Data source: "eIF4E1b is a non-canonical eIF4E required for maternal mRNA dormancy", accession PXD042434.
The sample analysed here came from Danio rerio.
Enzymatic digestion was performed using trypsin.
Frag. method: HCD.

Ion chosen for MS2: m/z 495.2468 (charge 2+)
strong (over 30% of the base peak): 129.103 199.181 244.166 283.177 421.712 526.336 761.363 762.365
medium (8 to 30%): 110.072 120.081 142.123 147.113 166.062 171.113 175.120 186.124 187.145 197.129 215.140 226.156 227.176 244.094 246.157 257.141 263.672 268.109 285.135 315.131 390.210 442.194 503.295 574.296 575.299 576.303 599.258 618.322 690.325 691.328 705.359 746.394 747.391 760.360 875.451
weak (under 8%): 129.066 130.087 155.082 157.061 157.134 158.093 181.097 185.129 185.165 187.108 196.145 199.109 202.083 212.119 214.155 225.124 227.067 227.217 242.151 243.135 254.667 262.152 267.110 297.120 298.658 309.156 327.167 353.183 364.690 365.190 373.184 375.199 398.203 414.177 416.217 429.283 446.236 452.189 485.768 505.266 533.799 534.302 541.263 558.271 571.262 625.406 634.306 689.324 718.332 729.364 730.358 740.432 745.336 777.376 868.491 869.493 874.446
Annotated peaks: imm(H) 110.07, imm(F) 120.08, y1-H2O 129.10, y1-NH3 130.09, y1 147.11, y2-H2O 226.16, y2 244.17, a2 257.14, b2 285.14, int EAN-H2O 297.12, int EAN 315.13, y6++ 353.18, b3 414.18, y7++ 421.71, int HEAN 452.19, a5 571.26, b5 599.26, y6 705.36
Peptide: FHEANFPK
How sure: almost certain, 99%
Other candidates: none
PTMs: none | Error: +2.4 ppm | Backbone bonds with an ion: 6 of 7 | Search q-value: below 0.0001 | From protein: RNA helicase (ddx5, F1Q5L6) | Residues whose order the peaks leave open: A4-N5
Likely interfering peptide: LLADQAEAR/2 at m/z 493.77, with y1 175.12, b2 227.18, y2 246.16, y3 375.20, y4 446.24, y5 574.30, y6 689.32, y7 760.36